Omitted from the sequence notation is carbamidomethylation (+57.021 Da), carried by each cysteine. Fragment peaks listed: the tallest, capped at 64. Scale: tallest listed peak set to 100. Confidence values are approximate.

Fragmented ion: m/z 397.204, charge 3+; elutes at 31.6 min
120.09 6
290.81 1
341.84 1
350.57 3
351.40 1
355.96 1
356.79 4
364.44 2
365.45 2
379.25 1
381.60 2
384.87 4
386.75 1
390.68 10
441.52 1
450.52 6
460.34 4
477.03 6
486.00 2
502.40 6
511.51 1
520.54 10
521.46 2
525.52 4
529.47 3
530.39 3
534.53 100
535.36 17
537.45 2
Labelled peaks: none
Putative peptide: no reliable match
Measured neutral mass: 1188.590 Da

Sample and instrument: The proteins had been digested by trypsin. Instrument = LTQ Orbitrap Elite; fragmentation = CID. Fragment masses are of low resolution, good to about 0.5 m/z.